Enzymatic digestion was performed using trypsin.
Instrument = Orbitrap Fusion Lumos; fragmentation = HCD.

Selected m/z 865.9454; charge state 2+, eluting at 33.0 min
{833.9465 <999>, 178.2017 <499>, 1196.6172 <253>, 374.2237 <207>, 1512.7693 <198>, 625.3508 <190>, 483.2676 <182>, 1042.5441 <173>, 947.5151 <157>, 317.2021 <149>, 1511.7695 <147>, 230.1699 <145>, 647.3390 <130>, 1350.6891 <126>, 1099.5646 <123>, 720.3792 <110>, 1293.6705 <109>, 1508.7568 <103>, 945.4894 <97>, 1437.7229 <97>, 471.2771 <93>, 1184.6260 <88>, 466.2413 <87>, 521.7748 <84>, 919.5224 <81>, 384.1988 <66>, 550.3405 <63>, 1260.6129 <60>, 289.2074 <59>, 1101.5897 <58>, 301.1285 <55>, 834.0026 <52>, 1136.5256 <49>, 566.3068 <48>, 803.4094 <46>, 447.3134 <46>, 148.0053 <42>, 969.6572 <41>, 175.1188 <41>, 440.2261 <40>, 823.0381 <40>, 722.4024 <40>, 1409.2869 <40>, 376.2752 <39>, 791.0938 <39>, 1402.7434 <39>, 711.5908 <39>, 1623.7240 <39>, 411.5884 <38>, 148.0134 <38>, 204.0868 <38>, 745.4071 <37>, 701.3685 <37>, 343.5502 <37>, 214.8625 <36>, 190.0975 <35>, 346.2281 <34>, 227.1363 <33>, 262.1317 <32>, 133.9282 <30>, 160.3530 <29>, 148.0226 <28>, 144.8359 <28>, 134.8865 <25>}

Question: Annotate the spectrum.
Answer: 175.1188 y1 +R | 483.2676 y5 | 1260.6129 y14 | 317.2021 b1 +[TMT6plex]-S | 374.2237 b2 +G | 471.2771 b3 +P | 625.3508 b5 +PG | 722.4024 b6 +P | 947.5151 b9 +PGA | 1101.5897 b11 +PG | 466.2413 y5-NH3 | 566.3068 y6-CH4SO | 720.3792 y8-CH4SO | 945.4894 y11-CH4SO | 1042.5441 y12-CH4SO | 1099.5646 y13-CH4SO | 1196.6172 y14-CH4SO | 1293.6705 y15-CH4SO | 1350.6891 y16-CH4SO | 1184.6260 b12-CH4SO | 289.2074 a1 | 346.2281 a2 | 919.5224 a9 | 833.9465 prec-CH4SO++ | 230.1699 intact tag

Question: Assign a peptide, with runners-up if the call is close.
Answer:
1. [TMT6plex]-SGPPGPPGAPGM[Oxidation]PPGGR 99%

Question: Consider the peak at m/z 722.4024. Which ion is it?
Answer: The ion b6 accounts for m/z 722.4024: the first 6 residues (SGPPGP), charge 1+.

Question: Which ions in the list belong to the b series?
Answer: b1, b2, b3, b5, b6, b9 and b11.

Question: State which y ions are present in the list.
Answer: y1, y5 and y14.